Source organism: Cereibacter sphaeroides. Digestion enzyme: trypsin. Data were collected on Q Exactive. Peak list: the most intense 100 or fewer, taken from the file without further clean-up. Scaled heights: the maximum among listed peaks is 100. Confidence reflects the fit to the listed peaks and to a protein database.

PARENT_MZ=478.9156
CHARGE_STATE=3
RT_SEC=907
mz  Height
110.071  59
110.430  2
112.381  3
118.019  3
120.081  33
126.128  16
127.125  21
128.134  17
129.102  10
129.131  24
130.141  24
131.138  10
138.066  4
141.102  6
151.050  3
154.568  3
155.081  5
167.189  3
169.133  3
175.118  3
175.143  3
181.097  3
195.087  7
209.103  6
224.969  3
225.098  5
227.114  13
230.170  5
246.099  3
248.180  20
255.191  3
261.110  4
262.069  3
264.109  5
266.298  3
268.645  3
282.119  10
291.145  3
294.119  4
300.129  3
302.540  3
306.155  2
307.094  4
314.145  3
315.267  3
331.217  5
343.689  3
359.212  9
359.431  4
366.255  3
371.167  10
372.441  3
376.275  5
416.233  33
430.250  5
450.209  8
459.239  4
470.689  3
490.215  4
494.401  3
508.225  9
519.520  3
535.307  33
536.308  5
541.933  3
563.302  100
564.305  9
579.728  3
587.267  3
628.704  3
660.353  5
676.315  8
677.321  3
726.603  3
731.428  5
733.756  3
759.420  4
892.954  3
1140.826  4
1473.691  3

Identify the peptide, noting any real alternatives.
[TMT6plex]-EGFPVPAHGSHA
Certainty: 99%

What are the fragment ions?
563.302 (b3) | 110.071 (H immonium) | 416.233 (b2) | 535.307 (a3) | 120.081 (F immonium) | 129.131 (reporter) | 130.141 (reporter) | 127.125 (reporter) | 128.134 (reporter) | 126.128 (reporter) | 227.114 (y2) | 282.119 (HGS internal) | 131.138 (reporter) | 371.167 (y4) | 508.225 (y5) | 564.305 (b3+i) | 359.212 (b1) | 676.315 (y7) | 450.209 (PAHGS internal) | 195.087 (HG internal) | 209.103 (y2-18) | 331.217 (a1) | 230.170 (tag ion) | 225.098 (SH internal) | 264.109 (HGS-18 internal) | 536.308 (a3+i) | 731.428 (a5) | 660.353 (b4) | 759.420 (b5) | 490.215 (y5-18) | 314.145 (y3) | 677.321 (y7+i) | 587.267 (PAHGSH internal) | 306.155 (PAH internal)